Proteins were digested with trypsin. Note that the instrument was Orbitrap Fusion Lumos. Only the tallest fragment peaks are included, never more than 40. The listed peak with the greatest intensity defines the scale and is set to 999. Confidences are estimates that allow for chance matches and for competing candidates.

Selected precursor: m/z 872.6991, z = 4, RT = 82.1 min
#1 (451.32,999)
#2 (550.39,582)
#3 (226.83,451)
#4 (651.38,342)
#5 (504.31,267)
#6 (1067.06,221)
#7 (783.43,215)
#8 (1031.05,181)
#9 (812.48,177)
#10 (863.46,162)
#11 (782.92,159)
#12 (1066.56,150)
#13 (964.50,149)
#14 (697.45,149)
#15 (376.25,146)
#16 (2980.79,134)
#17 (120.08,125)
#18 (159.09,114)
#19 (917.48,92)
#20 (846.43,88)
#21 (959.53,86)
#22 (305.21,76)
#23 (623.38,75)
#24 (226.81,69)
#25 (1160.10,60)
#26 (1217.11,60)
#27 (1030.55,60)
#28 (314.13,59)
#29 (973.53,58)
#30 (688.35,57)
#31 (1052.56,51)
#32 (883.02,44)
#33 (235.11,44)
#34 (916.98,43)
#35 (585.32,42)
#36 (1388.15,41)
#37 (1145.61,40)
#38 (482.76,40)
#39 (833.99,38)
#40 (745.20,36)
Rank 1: (+304.21)-AQFPDTPYIARPGNIN(+0.98)AWDNEDFVK(+304.21)
Confidence in the match: 90%
Mods: a TMTpro tag on the N-terminus, deamidation on N16 and a TMTpro tag on K25
Formula: C147[13C]14H237N35[15N]4O47
Calculated monoisotopic mass: 3486.7705 Da
Cleavages seen: 15 of 24
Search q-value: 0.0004
Observed mass: 3486.767 Da
Order not fixed by the main ion series: P4-D5, P7-R11, P12-N14, W18-D19, N20-E21
Identified fragments: 451.32 [y1], 550.39 [y2], 697.45 [y3], 812.48 [y4], 376.25 [b1], 504.31 [b2], 651.38 [b3], 863.46 [b5], 964.50 [b6], 782.92 [b11^2+], 916.98 [b14^2+], 973.53 [b15^2+], 1031.05 [b16^2+], 1066.56 [b17^2+], 1217.11 [b19^2+], 846.43 [b5-NH3], 623.38 [a3], 314.13 [PDT internal], 120.08 [F immonium], 159.09 [W immonium], 305.21 [cleaved tag], 783.43 [b11^2+ isotope], 917.48 [b14^2+ isotope]